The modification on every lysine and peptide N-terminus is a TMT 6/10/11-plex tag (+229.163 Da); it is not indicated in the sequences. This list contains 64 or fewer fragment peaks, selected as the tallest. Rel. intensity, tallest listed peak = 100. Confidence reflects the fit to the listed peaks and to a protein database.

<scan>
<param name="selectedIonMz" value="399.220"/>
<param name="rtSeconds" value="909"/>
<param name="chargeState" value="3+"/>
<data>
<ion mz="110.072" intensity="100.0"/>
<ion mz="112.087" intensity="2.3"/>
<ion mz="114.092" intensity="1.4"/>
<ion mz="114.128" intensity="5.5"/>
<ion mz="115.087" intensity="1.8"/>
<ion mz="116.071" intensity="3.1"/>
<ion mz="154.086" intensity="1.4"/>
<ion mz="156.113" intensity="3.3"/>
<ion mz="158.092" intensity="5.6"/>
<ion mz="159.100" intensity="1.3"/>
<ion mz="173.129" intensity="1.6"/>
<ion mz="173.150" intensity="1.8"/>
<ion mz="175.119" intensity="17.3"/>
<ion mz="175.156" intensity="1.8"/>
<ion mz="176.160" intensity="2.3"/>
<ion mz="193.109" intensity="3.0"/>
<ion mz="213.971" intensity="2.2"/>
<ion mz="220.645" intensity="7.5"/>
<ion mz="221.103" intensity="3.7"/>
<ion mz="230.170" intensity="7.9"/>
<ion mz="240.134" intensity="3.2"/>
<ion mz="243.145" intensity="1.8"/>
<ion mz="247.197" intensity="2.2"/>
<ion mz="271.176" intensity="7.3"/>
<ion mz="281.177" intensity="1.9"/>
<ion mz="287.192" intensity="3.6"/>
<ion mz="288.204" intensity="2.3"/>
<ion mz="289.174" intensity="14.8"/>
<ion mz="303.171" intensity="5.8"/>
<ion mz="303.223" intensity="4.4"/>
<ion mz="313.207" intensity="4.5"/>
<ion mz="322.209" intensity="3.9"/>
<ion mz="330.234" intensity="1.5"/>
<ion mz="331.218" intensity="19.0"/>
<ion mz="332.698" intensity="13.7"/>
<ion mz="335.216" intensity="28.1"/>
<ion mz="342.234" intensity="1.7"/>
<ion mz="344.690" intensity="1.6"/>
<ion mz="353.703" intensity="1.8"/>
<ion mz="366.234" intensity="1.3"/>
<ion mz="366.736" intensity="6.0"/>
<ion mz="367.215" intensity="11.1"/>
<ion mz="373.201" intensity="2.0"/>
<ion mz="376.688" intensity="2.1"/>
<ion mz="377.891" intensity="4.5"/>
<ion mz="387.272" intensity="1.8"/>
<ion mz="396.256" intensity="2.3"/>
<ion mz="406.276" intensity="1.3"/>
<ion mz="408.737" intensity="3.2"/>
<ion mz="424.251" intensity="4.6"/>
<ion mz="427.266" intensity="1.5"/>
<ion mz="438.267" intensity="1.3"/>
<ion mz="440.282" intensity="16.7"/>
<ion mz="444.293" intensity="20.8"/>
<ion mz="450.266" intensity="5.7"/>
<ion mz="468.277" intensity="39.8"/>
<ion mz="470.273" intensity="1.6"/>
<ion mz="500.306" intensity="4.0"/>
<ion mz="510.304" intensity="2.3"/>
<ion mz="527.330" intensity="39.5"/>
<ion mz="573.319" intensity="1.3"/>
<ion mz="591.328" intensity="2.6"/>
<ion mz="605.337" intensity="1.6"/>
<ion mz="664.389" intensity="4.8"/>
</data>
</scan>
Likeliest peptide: THHM[Oxidation]GVIR, confident
Modified residues: oxidation on M4; Molecular formula: C48[13C]4H87N16[15N]O13S; Calculated monoisotopic mass: 1194.6495 Da; Matched intensity: 65%; Cleavages seen: 7 of 7; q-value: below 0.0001; Organism: Equus caballus; Measured neutral mass: 1194.638 Da; Order taken from the database: none
Labelled peaks: 110.072 (immonium H); 468.277 (b2); 527.330 (y5-CH4SO); 444.293 (y4); 331.218 (b1); 175.119 (y1); 440.282 (a2); 230.170 (tag ion); 271.176 (y2-NH3); 303.171 (b3^2+); 450.266 (b2-H2O); 158.092 (y1-NH3); 664.389 (y6-CH4SO); 377.891 (parent-CH4SO^3+); 303.223 (a1); 591.328 (y5); 112.087 (immonium R-NH3); 288.204 (y2); 376.688 (b4^2+); 387.272 (y3); 605.337 (b3); 427.266 (y4-NH3)

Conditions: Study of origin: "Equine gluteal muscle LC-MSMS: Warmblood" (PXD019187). The sample material stems from Equus caballus. Protein cleavage by trypsin. Analysis was carried out on Q Exactive HF.